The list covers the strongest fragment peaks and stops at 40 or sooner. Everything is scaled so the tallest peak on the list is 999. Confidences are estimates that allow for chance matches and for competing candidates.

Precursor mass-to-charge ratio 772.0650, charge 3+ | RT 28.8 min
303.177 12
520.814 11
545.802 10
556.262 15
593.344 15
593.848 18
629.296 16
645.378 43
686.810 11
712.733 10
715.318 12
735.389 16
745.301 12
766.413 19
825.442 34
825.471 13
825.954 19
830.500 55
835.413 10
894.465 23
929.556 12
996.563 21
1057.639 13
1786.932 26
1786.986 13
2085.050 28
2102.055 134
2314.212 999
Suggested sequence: IVGEEHYETAQQVK[Carbamidomethyl]QTLQR
Probability correct: 0.90
Modified residues: carbamidomethylation on K14 | Mass error: +0.8 ppm | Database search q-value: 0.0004 | Source protein: ATP synthase subunit beta, chloroplastic (atpB, P19366) | Location: 379-397 | Order not fixed by the main ion series: I1-V2, G3-E5, Y7-A10, Q15-L17, Q18-R19
Identified fragments:
303.177 12 y2
520.814 11 unassigned
545.802 10 unassigned
556.262 15 b10-H2O++
593.344 15 y9++
593.848 18 y9++ isotope
629.296 16 b11++
645.378 43 y5
686.810 11 unassigned
712.733 10 unassigned
715.318 12 unassigned
735.389 16 y12-NH3++
745.301 12 unassigned
766.413 19 unassigned
825.442 34 y13++
825.471 13 unassigned
825.954 19 unassigned
830.500 55 y6
835.413 10 b14++
894.465 23 unassigned
929.556 12 y7
996.563 21 unassigned
1057.639 13 y8
1786.932 26 y14
1786.986 13 unassigned
2085.050 28 y17-NH3
2102.055 134 y17
2314.212 999 p

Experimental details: Sample organism: Arabidopsis thaliana. The protease here was trypsin. Mass spectrometer: timsTOF Pro. Fragmentation method: CID.